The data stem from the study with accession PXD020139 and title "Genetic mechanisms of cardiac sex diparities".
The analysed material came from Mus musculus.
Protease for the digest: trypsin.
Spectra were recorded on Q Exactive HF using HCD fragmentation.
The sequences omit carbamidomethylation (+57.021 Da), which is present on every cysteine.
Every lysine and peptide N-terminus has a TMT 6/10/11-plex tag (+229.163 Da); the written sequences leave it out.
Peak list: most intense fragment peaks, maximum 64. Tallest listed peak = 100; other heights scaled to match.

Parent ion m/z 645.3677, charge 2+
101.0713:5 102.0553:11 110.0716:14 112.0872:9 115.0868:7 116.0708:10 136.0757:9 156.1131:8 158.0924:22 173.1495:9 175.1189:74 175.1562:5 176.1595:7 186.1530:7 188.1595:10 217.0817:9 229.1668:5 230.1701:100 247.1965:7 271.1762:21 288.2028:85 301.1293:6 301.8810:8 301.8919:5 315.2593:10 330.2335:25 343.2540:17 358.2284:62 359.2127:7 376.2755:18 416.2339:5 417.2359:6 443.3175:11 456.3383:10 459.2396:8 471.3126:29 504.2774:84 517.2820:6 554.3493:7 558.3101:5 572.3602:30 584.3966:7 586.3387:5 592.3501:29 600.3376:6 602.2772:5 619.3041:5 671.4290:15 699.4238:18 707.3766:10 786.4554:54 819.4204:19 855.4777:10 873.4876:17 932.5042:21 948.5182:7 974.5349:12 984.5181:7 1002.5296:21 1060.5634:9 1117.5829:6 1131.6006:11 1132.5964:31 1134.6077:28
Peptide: QITVDSELR
Match probability: 99%
Mods: only the fixed ones
Chemical formula: C52[13C]4H97N14[15N]O19
Calculated monoisotopic mass: 1288.7190 Da
Precursor mass error: +1.5 ppm
Share of listed intensity explained: 67%
Backbone bonds with an ion: 8 of 8
Source protein: Dystrophin (Dmd, P11531)
Location: 715-723
Taxon: Mus musculus
Observed mass: 1288.721 Da
Peak identities: {"immonium Q": 101.0713, "immonium E": 102.0553, "immonium R-17": 112.0872, "y1-17": 158.0924, "y1": 175.1189, "internal SE": 217.0817, "intact tag": 230.1701, "y2-17": 271.1762, "y2": 288.2028, "a1": 330.2335, "b1": 358.2284, "a2": 443.3175, "b2": 471.3126, "y4": 504.2774, "b3-18": 554.3493, "b3": 572.3602, "y5-17": 602.2772, "y5": 619.3041, "b4": 671.4290, "b5": 786.4554, "y7": 819.4204, "b6-18": 855.4777, "b6": 873.4876, "y8": 932.5042, "a7": 974.5349, "b7-18": 984.5181, "b7": 1002.5296}